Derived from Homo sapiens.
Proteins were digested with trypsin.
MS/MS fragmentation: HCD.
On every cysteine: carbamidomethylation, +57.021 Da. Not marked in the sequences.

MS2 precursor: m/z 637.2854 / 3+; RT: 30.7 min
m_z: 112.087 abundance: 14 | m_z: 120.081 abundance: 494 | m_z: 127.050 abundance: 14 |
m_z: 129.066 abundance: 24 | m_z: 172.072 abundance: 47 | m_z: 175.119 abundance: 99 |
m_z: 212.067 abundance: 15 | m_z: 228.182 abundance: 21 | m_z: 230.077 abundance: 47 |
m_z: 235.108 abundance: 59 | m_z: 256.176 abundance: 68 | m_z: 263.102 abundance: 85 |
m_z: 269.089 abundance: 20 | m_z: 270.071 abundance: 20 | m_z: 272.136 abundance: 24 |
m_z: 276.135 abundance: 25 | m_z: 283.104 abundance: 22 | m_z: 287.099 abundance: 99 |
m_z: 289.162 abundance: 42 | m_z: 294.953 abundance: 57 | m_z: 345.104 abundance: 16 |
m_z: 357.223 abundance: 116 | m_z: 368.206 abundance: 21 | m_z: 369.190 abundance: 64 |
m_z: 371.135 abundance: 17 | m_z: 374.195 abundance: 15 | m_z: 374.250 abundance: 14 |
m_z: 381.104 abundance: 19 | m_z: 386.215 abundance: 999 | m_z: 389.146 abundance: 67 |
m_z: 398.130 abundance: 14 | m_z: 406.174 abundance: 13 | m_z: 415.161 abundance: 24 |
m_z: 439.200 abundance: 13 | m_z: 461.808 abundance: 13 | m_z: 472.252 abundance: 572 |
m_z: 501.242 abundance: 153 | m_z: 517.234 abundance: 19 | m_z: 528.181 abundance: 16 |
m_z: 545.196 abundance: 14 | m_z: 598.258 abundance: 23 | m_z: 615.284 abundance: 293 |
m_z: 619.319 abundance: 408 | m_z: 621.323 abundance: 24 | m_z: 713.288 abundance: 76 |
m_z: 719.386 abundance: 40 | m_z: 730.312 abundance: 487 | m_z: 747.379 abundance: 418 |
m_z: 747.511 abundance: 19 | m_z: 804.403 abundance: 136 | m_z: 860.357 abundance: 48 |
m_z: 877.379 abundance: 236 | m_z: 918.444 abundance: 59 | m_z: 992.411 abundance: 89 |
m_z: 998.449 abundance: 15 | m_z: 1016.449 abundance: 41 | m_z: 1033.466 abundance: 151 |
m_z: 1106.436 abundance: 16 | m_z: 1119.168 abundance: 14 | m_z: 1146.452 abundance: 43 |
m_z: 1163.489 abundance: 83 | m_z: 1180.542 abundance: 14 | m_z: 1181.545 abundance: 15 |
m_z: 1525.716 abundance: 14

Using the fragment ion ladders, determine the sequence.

Precursor m/z = 637.2854, charge = 3+, neutral mass = 1908.834 Da.

Start at 19.018 (water plus a proton) and follow the y series from the C-terminus:
y1 175.119: +156.101 = R
y2 289.162: +114.043 = N
y3 386.215: +97.053 = P
y4 501.242: +115.027 = D
y5 615.284: +114.042 = N
y6 730.312: +115.028 = D
y7 877.379: +147.067 = F
y8 992.411: +115.032 = D
y9 1106.436: +114.025 = N
Remainder from the last y ion to MH+: 803.41 = a stretch of undetermined residues

Stepping through the b ions from the N-terminus, beginning from a proton (1.007):
b2 256.176: +255.169 = a gap that could be R + V
b3 357.223: +101.047 = T
b4 472.252: +115.029 = D
b5 619.319: +147.067 = F
b6 747.379: +128.060 = Q
b7 804.403: +57.024 = G
b8 918.444: +114.041 = N
b9 1033.466: +115.022 = D
b10 1180.542: +147.076 = F

That gives [255.169]TDFQGNDFDNDPNR; these steps do not settle the rest.

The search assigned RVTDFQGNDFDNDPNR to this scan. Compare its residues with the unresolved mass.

255.169: RV, 255.170 by calculation
Whole peptide: calculated 1908.835 Da, measured 1908.834.

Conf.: 0.99
Peak assignments: 112.087 = immonium R-NH3, 120.081 = b2-NH3^2, 172.072 = internal-GN, 175.119 = y1, 228.182 = a2, 230.077 = internal-ND, 235.108 = internal-DF-CO, 256.176 = b2, 263.102 = internal-DF, 272.136 = y2-NH3, 276.135 = internal-FQ, 287.099 = internal-GND, 289.162 = y2, 345.104 = internal-DND, 357.223 = b3, 368.206 = y3-H2O, 369.190 = y3-NH3, 374.195 = b6^2, 386.215 = y3, 415.161 = internal-QGND, 439.200 = y7^2, 472.252 = b4, 501.242 = y4, 517.234 = b9^2, 598.258 = y5-NH3, 615.284 = y5, 619.319 = b5, 713.288 = y6-NH3, 719.386 = a6, 730.312 = y6, 747.379 = b6, 804.403 = b7, 860.357 = y7-NH3, 877.379 = y7, 918.444 = b8, 992.411 = y8, 1016.449 = b9-NH3, 1033.466 = b9, 1106.436 = y9, 1146.452 = y10-NH3, 1163.489 = y10, 1180.542 = b10, 1181.545 = b10 13C